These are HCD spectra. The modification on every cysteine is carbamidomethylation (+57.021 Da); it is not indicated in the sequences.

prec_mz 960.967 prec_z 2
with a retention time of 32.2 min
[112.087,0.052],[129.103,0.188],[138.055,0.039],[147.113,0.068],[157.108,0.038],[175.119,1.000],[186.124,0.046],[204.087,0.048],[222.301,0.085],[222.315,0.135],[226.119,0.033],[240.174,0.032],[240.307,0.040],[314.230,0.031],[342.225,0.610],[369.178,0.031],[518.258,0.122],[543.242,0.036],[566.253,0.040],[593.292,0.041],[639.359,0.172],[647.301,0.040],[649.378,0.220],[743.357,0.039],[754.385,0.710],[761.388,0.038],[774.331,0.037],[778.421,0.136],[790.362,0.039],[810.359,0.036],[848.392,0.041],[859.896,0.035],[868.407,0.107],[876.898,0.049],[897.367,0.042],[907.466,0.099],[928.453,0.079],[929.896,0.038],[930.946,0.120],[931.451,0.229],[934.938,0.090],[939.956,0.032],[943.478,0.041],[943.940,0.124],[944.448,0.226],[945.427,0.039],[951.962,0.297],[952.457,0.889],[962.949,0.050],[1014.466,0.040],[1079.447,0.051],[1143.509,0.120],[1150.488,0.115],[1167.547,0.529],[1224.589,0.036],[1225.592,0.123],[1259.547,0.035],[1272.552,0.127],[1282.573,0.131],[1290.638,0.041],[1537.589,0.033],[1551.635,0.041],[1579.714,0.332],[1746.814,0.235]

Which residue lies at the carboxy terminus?
Arginine, written R.

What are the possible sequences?
GKRPAEDMEEEQAFKR (0.99)

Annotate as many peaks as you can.
112.087 immonium R-NH3, 157.108 y1-H2O, 175.119 y1, 186.124 b2, 314.230 a3, 342.225 b3, 639.359 b6, 649.378 y5, 754.385 b7, 761.388 y6-NH3, 778.421 y6, 790.362 y13 2+, 859.896 y14-NH3 2+, 868.407 y14 2+, 907.466 y7, 951.962 prec-H2O 2+, 952.457 prec-NH3 2+, 1014.466 b9, 1143.509 b10, 1167.547 y9, 1272.552 b11, 1282.573 y10, 1579.714 y13, 1746.814 b15